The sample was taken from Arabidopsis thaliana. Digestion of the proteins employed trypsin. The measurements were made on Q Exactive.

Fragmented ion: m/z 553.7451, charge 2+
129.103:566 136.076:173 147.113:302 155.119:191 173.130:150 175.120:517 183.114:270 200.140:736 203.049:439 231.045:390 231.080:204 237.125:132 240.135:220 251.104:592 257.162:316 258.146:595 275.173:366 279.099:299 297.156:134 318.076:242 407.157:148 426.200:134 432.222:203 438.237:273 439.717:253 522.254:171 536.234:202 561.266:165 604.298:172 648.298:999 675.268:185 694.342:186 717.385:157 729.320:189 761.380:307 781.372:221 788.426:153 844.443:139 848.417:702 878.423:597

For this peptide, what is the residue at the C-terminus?
Arginine, R.

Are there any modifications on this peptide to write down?
Yep: oxidation on M1 and dehydration on E2.

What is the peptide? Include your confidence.
M(ox)E(-h2o)SLSEQER
Certainty: highly likely

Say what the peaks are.
| m/z | ion |
|---|---|
| 175.120 | y1 |
| 432.222 | y3 |
| 561.266 | y4 |
| 648.298 | y5 |
| 761.380 | y6 |
| 848.417 | y7 |
| 675.268 | b6 |
| 231.080 | a2 |

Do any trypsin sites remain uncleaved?
The peptide contains none.